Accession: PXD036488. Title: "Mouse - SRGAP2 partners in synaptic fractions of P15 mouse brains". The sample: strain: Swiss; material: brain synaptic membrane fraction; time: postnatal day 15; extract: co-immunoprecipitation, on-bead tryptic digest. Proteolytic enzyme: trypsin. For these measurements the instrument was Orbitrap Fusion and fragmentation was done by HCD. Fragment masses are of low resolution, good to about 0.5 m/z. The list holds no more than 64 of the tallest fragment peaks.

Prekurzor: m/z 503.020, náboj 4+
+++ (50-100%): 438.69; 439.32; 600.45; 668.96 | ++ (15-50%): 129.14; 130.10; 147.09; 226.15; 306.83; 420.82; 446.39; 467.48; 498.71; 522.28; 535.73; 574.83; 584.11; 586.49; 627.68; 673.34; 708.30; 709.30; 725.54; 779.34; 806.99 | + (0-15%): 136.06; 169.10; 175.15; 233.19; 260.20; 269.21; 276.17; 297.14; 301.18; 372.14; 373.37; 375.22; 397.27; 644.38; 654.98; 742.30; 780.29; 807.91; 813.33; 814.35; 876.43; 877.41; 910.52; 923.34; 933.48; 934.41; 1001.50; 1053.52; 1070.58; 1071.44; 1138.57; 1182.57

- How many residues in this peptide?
  The peptide has 16 residues.

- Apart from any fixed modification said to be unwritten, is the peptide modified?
  No reportable modification.

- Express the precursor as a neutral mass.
  Evaluating 4 × (m/z − 1.00728) gives 2008.051 Da.

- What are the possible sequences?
  1) ARRIDLDTEEHIYHLK (prob. 99%)

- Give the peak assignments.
  147.09 [y1]; 260.20 [y2]; 397.27 [y3]; 673.34 [y5]; 813.33 [y13^2+]; 306.83 [b5^2+]; 420.82 [b7^2+]; 1070.58 [b9]; 535.73 [b9^2+]; 600.45 [b10^2+]; 668.96 [b11^2+]; 446.39 [b11^3+]; 806.99 [b13^2+]; 584.11 [b14^3+]; 129.14 [y1-18]; 708.30 [b6-17]; 725.54 [b12^2+ or b6]; 498.71 [p-18^4+]; 136.06 [imm. Y]; 709.30 [b6-17 M+1]

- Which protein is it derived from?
  Oxysterol-binding protein-related protein 6 (Osbpl6, Q8BXR9), residues 147 to 162.

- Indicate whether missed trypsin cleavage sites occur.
  2 found, after R2 and R3.

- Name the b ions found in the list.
  b5, b7, b9, b10, b11, b13 and b14.

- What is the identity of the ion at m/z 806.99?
  m/z 806.99 is labelled b13^2+, which refers to the first 13 residues (ARRIDLDTEEHIY), charge 2+.